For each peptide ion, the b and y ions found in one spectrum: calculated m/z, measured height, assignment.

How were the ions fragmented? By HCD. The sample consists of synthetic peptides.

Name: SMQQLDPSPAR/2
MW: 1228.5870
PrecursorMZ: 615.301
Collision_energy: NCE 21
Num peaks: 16
175.119 5 y1
219.080 13 b2
343.209 8 y3
347.138 17 b3
430.241 5 y4
475.197 18 b4
506.265 56 y9(2+)
527.294 100 y5
571.785 5 y10(2+)
588.281 37 b5
642.321 63 y6
703.308 34 b6
755.405 36 y7
883.463 31 y8
1011.522 11 y9
1055.483 4 b10

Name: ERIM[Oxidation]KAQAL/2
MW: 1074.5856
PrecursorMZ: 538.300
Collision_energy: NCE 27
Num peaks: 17
132.102 7 y1
203.139 18 y2
286.151 10 b2
331.198 13 y3
373.205 10 b6(2+)
399.235 16 b3
402.235 7 y4
437.234 48 b7(2+)
472.753 100 b8(2+)
473.779 42 y8(2+)
546.270 41 b4
674.365 25 b5
677.365 2 y6
745.403 31 b6
790.449 4 y7
873.461 13 b7
944.498 1 b8

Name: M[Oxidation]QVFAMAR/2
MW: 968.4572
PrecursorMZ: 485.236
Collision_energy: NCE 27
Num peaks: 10
175.119 6 y1
246.156 6 y2
276.101 35 b2
375.170 28 b3
377.197 14 y3
448.234 27 y4
522.238 2 b4
595.302 100 y5
694.370 75 y6
822.429 11 y7

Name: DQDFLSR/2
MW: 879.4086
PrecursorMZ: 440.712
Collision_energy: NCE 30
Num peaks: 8
175.119 12 y1
244.093 23 b2
261.655 1 y4(2+)
262.151 37 y2
359.120 12 b3
375.235 32 y3
522.303 51 y4
637.330 100 y5

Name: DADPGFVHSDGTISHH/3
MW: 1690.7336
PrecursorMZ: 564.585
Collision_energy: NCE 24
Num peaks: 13
156.077 7 y1
187.071 22 b2
302.098 22 b3
380.168 1 y3
495.723 2 y9(2+)
545.257 3 y10(2+)
618.791 3 y11(2+)
647.302 10 y12(2+)
651.321 1 y6
695.829 100 y13(2+)
753.342 28 y14(2+)
853.380 2 y8
990.439 2 y9

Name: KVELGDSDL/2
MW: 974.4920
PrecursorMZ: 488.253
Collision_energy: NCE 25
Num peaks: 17
132.102 74 y1
228.171 7 b2
247.129 31 y2
321.676 3 b6(2+)
334.161 7 y3
357.213 23 b3
365.193 2 b7(2+)
422.706 7 b8(2+)
449.188 2 y4
470.297 25 b4
506.209 8 y5
527.319 7 b5
619.293 11 y6
642.346 20 b6
729.378 17 b7
748.336 2 y7
844.405 100 b8

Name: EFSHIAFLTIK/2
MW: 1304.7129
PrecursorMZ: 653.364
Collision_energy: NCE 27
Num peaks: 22
147.113 59 y1
260.197 31 y2
277.118 13 b2
361.245 28 y3
364.150 4 b3
471.792 60 y8(2+)
474.329 14 y4
501.209 38 b4
515.308 85 y9(2+)
523.769 4 b9(2+)
588.842 30 y10(2+)
614.293 39 b5
621.397 24 y5
685.330 16 b6
692.434 100 y6
805.518 66 y7
832.399 16 b7
942.577 20 y8
945.483 16 b8
1029.609 29 y9
1046.531 14 b9
1159.615 4 b10

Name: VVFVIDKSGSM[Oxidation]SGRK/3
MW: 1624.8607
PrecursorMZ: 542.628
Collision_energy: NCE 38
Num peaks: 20
147.113 24 y1
199.144 100 b2
303.214 2 y2
346.213 36 b3
360.235 12 y3
413.198 16 y8(2+)
447.267 17 y4
477.245 60 y9(2+)
534.759 56 y10(2+)
591.301 84 y11(2+)
594.303 7 y5
640.835 36 y12(2+)
681.335 8 y6
714.369 41 y13(2+)
738.356 37 y7
763.903 4 y14(2+)
825.388 74 y8
953.483 19 y9
1068.510 24 y10
1181.594 13 y11

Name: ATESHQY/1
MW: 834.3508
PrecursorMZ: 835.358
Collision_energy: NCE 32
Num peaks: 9
173.092 7 b2
310.140 23 y2
389.167 7 b4
447.199 70 y3
526.226 82 b5
534.231 38 y4
654.284 100 b6
663.273 12 y5
764.321 8 y6

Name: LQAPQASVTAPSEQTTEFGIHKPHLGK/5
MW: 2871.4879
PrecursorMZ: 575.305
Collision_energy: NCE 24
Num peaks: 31
204.134 1 y2
242.150 9 b2
313.187 6 b3
408.746 2 y7(2+)
410.240 1 b4
455.254 1 y12(3+)
488.937 1 y13(3+)
493.798 2 y9(2+)
538.298 7 b5
551.330 3 y5
567.333 6 y10(2+)
609.336 10 b6
631.854 4 y11(2+)
635.999 100 y17(3+)
659.678 15 y18(3+)
679.425 1 y6
682.378 11 y12(2+)
693.360 1 y19(3+)
696.367 9 b7
726.383 2 y20(3+)
732.902 16 y13(2+)
795.436 2 b8
796.931 6 y14(2+)
816.484 1 y7
861.452 3 y15(2+)
896.484 2 b9
904.968 6 y16(2+)
953.495 19 y17(2+)
967.521 2 b10
989.013 2 y18(2+)
1039.537 3 y19(2+)

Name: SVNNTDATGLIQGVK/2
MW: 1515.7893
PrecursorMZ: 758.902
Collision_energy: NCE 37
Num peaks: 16
147.113 49 y1
187.108 85 b2
246.181 14 y2
301.151 27 b3
303.203 85 y3
431.261 100 y4
516.241 8 b5
544.345 80 y5
657.429 23 y6
714.451 99 y7
815.499 84 y8
886.536 69 y9
1001.563 67 y10
1102.610 34 y11
1216.653 11 y12
1330.696 8 y13